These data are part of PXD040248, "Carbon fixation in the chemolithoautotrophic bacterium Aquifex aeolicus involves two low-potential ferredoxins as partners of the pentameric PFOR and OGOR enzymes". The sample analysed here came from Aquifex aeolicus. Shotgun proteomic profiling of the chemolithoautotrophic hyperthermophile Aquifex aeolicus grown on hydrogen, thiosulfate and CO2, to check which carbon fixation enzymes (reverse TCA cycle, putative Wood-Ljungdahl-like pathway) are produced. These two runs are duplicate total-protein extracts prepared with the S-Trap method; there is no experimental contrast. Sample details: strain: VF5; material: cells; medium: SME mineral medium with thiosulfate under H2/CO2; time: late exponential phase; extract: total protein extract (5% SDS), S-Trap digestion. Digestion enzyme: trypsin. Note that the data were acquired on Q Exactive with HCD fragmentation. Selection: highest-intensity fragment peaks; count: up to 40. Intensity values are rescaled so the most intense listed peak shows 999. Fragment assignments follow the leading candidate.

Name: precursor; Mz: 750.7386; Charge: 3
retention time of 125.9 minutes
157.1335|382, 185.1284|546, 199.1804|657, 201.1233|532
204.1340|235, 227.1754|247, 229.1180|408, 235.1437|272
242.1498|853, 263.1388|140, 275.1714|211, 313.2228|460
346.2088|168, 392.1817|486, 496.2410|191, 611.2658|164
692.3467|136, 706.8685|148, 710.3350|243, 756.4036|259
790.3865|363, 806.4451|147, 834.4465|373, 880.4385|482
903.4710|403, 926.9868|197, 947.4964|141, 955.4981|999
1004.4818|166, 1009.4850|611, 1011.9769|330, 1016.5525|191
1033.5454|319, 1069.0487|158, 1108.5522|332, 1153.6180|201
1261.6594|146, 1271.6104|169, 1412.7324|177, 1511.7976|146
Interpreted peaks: 157.1335: a2 | 185.1284: b2 | 199.1804: internal-II-CO | 201.1233: internal-VT | 204.1340: y2 | 227.1754: internal-II | 242.1498: b3 | 275.1714: y3 | 346.2088: y4 | 706.8685: y15²⁺ | 756.4036: y16²⁺ | 790.3865: y9 | 834.4465: y18²⁺ | 903.4710: y10 | 926.9868: y20²⁺ | 955.4981: y21²⁺ | 1016.5525: y11 | 1033.5454: y23²⁺ | 1153.6180: y12 | 1412.7324: y15 | 1511.7976: y16
Suggested sequence: IAGVGGQGVVTSAHIIGNAMAAAGK (99%)
Modified residues: none | Molecular formula: C96H164N30O30S | Error: -0.5 ppm | Share of listed intensity explained: 59% | Cleavages seen: 14 of 24 | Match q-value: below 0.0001 | Protein match: Ferredoxin oxidoreductase gamma subunit (forG2, O67231) | Location: 8-32 | Taxon: Aquifex aeolicus | Residues whose order the peaks leave open: I1-A2, G6-Q7, G8-V9, T11-A13, G17-A21, G24-K25
Probable co-eluting peptide: DIYVEGIVDYEGK (2+), giving 229.1180: b2 | 392.1817: b3 | 496.2410: y4 | 611.2658: y5 | 710.3350: y6 | 880.4385: y8 | 1009.4850: y9 | 1108.5522: y10 | 1271.6104: y11